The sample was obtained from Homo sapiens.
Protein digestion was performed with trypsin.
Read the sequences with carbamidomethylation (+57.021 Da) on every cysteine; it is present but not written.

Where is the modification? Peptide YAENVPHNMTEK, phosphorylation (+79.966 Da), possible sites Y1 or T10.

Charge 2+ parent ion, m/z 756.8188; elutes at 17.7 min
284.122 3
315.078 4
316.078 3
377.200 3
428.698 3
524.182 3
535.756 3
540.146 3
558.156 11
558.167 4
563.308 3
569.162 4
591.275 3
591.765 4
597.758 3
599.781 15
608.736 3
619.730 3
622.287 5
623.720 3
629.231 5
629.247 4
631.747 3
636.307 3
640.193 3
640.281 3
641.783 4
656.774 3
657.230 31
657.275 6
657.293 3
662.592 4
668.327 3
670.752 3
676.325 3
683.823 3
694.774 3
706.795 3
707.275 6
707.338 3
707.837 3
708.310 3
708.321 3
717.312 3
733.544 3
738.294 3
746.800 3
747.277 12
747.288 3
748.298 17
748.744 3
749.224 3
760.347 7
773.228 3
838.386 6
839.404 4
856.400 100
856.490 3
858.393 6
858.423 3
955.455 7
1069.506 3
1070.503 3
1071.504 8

With the modification on Y1 there is a fit to y10^2 at 599.781, b5 at 657.230 and y7 at 856.400; with it on T10 there is not. Y1 carries the modification: Y[Phospho]AENVPHNMTEK.

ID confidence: very strong, 99%
Assigned peaks: 315.078 (b2) | 377.200 (y3) | 428.698 (y7^2) | 540.146 (b4-18) | 558.156 (b4) | 591.275 (y10-17^2) | 599.781 (y10^2) | 622.287 (y5) | 629.231 (a5) | 640.193 (b5-17) | 657.230 (b5) | 707.837 (p-98^2) | 748.298 (p-17^2) | 838.386 (y7-18) | 856.400 (y7) | 955.455 (y8) | 1069.506 (y9) | 1070.503 (y9 iso1)